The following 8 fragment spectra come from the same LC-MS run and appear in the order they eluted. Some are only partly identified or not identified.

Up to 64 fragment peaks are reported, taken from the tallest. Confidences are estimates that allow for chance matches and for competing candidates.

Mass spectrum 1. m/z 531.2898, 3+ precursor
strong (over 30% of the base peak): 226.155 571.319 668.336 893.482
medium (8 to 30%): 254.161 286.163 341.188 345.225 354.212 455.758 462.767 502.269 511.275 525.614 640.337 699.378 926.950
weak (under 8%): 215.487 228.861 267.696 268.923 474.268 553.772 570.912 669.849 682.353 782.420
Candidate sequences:
1. PRPSTEPKQPEGIR (strong, 90%)
Error: -0.1 ppm | Share of listed intensity explained: 87% | Neutral mass: 1590.848 Da
Peak annotations: 571.319 y(5) | 668.336 b(6) | 226.155 int(PK) | 893.482 b(8) | 699.378 y(6) | 511.275 b(9)++ | 502.269 b(9)-H2O++ | 525.614 precursor-NH3+++ | 254.161 b(2) | 462.767 y(8)++ | 341.188 y(6)-H2O++ | 640.337 a(6) | 345.225 y(3) | 286.163 y(5)++ | 354.212 int(PKQ) | 682.353 y(6)-NH3 | 669.849 y(12)++ | 474.268 y(4)

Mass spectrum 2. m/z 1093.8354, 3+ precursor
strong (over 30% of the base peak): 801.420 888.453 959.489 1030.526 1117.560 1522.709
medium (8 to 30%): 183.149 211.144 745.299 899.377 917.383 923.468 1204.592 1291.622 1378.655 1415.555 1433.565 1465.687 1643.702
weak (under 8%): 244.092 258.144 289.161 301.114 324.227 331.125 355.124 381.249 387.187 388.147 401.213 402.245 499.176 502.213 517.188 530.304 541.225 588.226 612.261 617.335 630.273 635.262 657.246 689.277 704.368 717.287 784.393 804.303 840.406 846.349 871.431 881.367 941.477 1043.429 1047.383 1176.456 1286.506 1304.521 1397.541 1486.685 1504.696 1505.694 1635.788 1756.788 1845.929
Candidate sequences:
1. SGIEDGADTAGSDQEPLIGSSSSSAASPSSQLNR at M+1 (very strong, 99%)
Share of listed intensity explained: 92% | Neutral mass: 3278.484 Da (M+1 peak)
Peak annotations: 801.420 y(7) | 888.453 y(8) | 959.489 y(9) | 1522.709 y(16) | 1030.526 y(10) | 1117.560 y(11) | 1433.565 b(15) | 1204.592 y(12) | 211.144 int(PL) | 1291.622 y(13) | 1378.655 y(14) | 917.383 b(10) | 183.149 int(PL-CO) | 1465.687 y(15) | 1415.555 b(15)-H2O | 923.468 y(19)++ | 899.377 b(10)-H2O | 745.299 b(8) | 1643.702 b(17) | 289.161 y(2) | 258.144 b(3) | 630.273 b(7) | 1304.521 b(14) | 846.349 b(9) | 387.187 b(4) | 784.393 y(7)-NH3 | 1505.694 y(16)-NH3 | 1176.456 b(13) | 1635.788 y(17) | 612.261 b(7)-H2O | 402.245 y(3) | 617.335 y(5) | 530.304 y(4) | 388.147 int(GSDQ) | 1845.929 y(19) | 1504.696 y(16)-H2O | 324.227 int(PLI) | 704.368 y(6) | 502.213 b(5) | 401.213 y(7)++ | 941.477 y(9)-H2O | 1756.788 b(18) | 541.225 b(6)-H2O | 244.092 int(DQ) | 1043.429 b(12)-H2O | 871.431 y(8)-NH3 | 331.125 int(SDQ) | 381.249 int(PLIG) | 1286.506 b(14)-H2O

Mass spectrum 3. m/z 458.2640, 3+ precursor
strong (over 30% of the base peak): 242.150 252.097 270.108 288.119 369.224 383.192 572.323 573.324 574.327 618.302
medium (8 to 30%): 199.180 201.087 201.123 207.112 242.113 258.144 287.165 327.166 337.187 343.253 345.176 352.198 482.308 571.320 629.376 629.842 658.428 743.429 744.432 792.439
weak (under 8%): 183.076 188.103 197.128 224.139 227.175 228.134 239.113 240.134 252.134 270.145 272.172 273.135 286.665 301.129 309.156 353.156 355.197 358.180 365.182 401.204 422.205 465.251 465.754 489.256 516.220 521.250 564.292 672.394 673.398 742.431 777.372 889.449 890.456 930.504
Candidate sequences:
1. LLNTHYFIPPR at M+2 (strong, 90%)
Share of listed intensity explained: 17% | Neutral mass: 1371.770 Da (M+2 peak)
Peak annotations: 369.224 y(3) | 199.180 a(2) | 792.439 y(6) | 629.376 y(5) | 482.308 y(4) | 352.198 y(3)-NH3 | 227.175 b(2) | 465.754 y(7)++ isotope | 890.456 b(7) isotope | 272.172 y(2) | 465.251 y(7)++ | 889.449 b(7)

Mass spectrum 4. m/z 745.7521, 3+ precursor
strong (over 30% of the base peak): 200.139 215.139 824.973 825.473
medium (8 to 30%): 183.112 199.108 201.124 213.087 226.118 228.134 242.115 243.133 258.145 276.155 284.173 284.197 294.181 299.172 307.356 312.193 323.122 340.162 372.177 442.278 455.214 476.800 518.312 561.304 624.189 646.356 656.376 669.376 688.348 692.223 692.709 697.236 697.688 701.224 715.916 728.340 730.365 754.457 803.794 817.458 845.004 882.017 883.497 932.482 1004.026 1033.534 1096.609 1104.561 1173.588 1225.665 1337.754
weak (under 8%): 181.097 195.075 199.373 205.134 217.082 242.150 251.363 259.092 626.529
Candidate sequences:
1. LEETLPTILQNVESPKPAVR at M+1 (strong, 90%)
Share of listed intensity explained: 32% | Neutral mass: 2234.234 Da (M+1 peak)
Peak annotations: 825.473 y(15)++ isotope | 824.973 y(15)++ | 215.139 a(2) | 243.133 b(2) | 883.497 y(8) | 1096.609 y(10) | 442.278 y(4) | 455.214 b(4)-H2O | 754.457 y(7) | 294.181 int(TLP-H2O) | 1337.754 y(12) | 372.177 b(3) | 312.193 int(TLP) | 669.376 y(12)++

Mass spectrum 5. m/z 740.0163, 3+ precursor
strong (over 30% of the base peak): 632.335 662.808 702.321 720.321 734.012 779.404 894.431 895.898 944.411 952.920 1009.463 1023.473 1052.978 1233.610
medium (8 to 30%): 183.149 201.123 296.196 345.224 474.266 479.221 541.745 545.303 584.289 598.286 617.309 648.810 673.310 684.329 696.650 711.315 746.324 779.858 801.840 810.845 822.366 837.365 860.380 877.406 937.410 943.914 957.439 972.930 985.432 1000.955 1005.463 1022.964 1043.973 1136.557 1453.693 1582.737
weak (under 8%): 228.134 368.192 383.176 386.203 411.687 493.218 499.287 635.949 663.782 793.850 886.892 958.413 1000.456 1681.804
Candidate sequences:
1. LSINAVEGYPLEDFSAEAVR with a calcium ion in place of two protons (+37.947 Da); the site is not settled (strong, 90%)
Neutral mass: 2217.027 Da
Peak annotations: 779.404 y(7) | 952.920 y(17)++ | 1052.978 y(19)++ | 894.431 y(8) | 632.335 y(6) | 1023.473 y(9) | 1009.463 y(18)++ | 702.321 y(19)+++ | 734.012 precursor-H2O+++ | 895.898 y(16)++ | 944.411 y(17)-NH3++ | 1233.610 y(11) | 860.380 y(15)++ | 345.224 y(3) | 673.310 y(18)+++ | 545.303 y(5) | 985.432 b(9) | 201.123 b(2) | 1043.973 y(19)-H2O++ | 810.845 y(14)++ | 1136.557 y(10) | 877.406 y(8)-NH3 | 474.266 y(4) | 943.914 y(17)-H2O++ | 1453.693 y(13) | 801.840 y(14)-H2O++ | 1000.955 y(18)-NH3++ | 1005.463 y(9)-H2O | 296.196 b(3)-H2O | 617.309 y(11)++ | 957.439 a(9) | 822.366 b(8) | 386.203 int(SINA) | 886.892 y(16)-H2O++ | 1000.456 y(18)-H2O++ | 499.287 b(5) | 228.134 int(IN)

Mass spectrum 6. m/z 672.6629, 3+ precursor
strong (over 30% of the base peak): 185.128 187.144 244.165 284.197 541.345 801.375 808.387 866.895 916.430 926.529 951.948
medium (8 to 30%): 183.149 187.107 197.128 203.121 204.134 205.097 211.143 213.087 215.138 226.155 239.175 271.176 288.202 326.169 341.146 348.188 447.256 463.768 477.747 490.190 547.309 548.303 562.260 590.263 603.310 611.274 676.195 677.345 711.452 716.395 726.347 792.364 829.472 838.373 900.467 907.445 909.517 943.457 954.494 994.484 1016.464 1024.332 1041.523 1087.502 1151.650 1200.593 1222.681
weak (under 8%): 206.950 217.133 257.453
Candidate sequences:
1. IAVMGSEQLASVMETVGSGK with a sodium ion in place of a proton (+21.982 Da) (unlocalised) (strong, 90%)
Neutral mass: 2014.967 Da
Peak annotations: 801.375 y(16)++ | 866.895 y(17)++ | 916.430 y(18)++ | 185.128 b(2) | 808.387 y(8) | 951.948 y(19)++ | 284.197 b(3) | 348.188 y(4) | 994.484 y(10) | 677.345 y(7) | 548.303 y(6) | 187.107 y(2)-NH3 | 838.373 b(8) | 447.256 y(5) | 792.364 y(16)-H2O++ | 204.134 y(2)

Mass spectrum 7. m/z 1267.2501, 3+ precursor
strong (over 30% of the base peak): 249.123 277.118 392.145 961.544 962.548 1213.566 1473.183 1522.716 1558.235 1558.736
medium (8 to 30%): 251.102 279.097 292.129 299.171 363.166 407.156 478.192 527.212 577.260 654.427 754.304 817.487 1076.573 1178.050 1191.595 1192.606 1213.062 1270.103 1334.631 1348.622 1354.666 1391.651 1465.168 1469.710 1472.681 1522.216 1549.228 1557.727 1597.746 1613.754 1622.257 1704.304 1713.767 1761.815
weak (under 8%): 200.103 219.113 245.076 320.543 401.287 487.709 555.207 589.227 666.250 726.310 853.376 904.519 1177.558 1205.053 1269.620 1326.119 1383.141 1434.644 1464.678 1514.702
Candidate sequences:
1. FEDYQAVYNEIANRLEEDEN[+0.9840]YDDGSYGPVLLR at M+2 (weak, 55%)
2. FEDYQAVYNEIAN[+0.9840]RLEEDENYDDGSYGPVLLR at M+2 (very weak, 15%)
3. FEDYQAVYNEIANRLEEDENYDDGSYGPVLLR at M+3 (very weak, 10%)
Either deamidation, or the instrument picked a heavier isotope.
Neutral mass: 3798.728 Da (M+2 peak)
Peak annotations for the first candidate: 1558.736 y(27)++ isotope | 1473.183 y(25)++ | 392.145 b(3) | 1522.716 y(26)++ | 962.548 y(9) isotope | 961.544 y(9) | 1558.235 y(27)++ | 1213.566 y(21)++ | 249.123 a(2) | 277.118 b(2) | 1076.573 y(10) | 1391.651 y(24)++ | 407.156 int(DYQ) | 654.427 y(6) | 754.304 b(6) | 1622.257 y(28)++ | 1178.050 y(20)++ | 1465.168 y(25)-NH3++ isotope | 1613.754 y(28)-NH3++ | 527.212 a(4) | 251.102 int(SY) | 1192.606 y(11) isotope | 292.129 int(YQ) | 1191.595 y(11) | 279.097 int(DY) | 1469.710 y(13) | 478.192 int(DYQA) | 1270.103 y(22)++ | 363.166 int(YQA) | 1354.666 y(12) | 1713.767 b(14) | 817.487 y(7) | 299.171 int(QAV) | 1334.631 y(23)++ | 1549.228 y(27)-H2O++ | 1383.141 y(24)-NH3++ | 401.287 y(3) | 904.519 y(8) | 1464.678 y(25)-NH3++ | 555.207 b(4) | 1205.053 y(21)-NH3++ | 853.376 b(7) | 726.310 a(6) | 245.076 int(ED) | 200.103 int(QA) | 1326.119 y(23)-NH3++ | 666.250 b(5)-NH3

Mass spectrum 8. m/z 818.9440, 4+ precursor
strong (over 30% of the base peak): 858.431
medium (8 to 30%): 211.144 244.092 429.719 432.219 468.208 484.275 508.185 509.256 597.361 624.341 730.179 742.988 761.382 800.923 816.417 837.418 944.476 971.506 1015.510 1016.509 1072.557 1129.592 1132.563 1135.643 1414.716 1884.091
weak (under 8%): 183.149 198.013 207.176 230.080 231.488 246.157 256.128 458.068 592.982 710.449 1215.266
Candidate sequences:
1. QGADILYTATIPLTTAILGGEVTIPTLDGEAR at M+2 (weak, 60%)
Neutral mass: 3271.747 Da (M+2 peak)
Peak annotations: 858.431 y(8) | 1016.509 b(10)-H2O | 1072.557 y(10) | 1129.592 b(11)-H2O | 432.219 y(4) | 597.361 int(PLTTAI) | 761.382 b(7) | 1414.716 y(14) | 429.719 y(8)++ | 484.275 int(PLTTA) | 468.208 b(5)-NH3 | 971.506 y(9) | 211.144 int(IP) | 244.092 int(GAD) | 183.149 int(IP-CO) | 246.157 y(2)

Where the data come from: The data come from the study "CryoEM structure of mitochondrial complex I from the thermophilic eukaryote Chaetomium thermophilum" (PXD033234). Origin (species): Thermochaetoides thermophila. Recorded for this sample: material: purified mitochondrial complex I. The protein sample was treated with trypsin for digestion. The measurements used Orbitrap Fusion Lumos as the mass spectrometer and HCD for fragmentation.